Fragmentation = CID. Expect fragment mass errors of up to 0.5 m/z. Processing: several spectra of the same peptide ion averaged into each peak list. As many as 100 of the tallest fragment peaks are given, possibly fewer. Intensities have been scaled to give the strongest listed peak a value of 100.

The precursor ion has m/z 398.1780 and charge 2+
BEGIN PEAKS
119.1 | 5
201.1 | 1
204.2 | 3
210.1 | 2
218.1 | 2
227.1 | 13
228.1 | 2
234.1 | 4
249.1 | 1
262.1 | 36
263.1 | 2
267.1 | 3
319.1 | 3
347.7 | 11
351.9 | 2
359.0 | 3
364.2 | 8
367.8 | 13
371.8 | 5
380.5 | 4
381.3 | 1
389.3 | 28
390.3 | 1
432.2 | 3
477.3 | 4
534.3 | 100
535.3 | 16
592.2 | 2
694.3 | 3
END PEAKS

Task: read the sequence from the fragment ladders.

A neutral mass of 794.341 Da follows from the precursor at m/z 398.1780 with charge 2+.

From the C-terminus, the y series, with water plus one proton (19.018) as its origin:
y2 204.2: +185.2 = maybe A + N, or G + K/Q; order not shown
y(n) 364.2: +160.0 = maybe C + G; order not shown
y(n) 477.3: +113.1 = L/I
y(n) 534.3: +57.0 = G
y(n) 694.3: +160.0 = maybe C + G; order not shown
The last y ion falls 101.0 short of MH+, which corresponds to T

b ladder (N-terminus first), start = proton (1.007):
b2 262.1: +261.1 = maybe F + N, or M(+15.99) + N; order not shown
b3 319.1: +57.0 = G
b4 432.2: +113.1 = L/I
b(n) 592.2: +160.0 = maybe C + G; order not shown
From: last b ion; to: whole peptide (MH+ - H2O); difference: 185.1 = maybe A + N, or G + K/Q; order not shown

Putting the steps together: T{160.0}GL{160.0}{185.2}. This is not a full sequence. L stands for leucine or isoleucine, which have the same mass.

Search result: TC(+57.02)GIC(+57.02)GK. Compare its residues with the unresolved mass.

Gap 160.0 -> C(+57.02) (160.031)
Gap 160.0 -> C(+57.02) (160.031)
Gap 185.2 -> GK (185.116)
The peptide's calculated mass is 794.341 Da.

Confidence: 0.99
Identified fragments:
  204.2 y(2)
  234.1 a(2)
  262.1 b(2)
  319.1 b(3)
  347.7 y(6)²⁺
  364.2 y(3)
  389.3 parent-H2O²⁺
  432.2 b(4)
  477.3 y(4)
  534.3 y(5)
  535.3 y(5)+i
  592.2 b(5)
  694.3 y(6)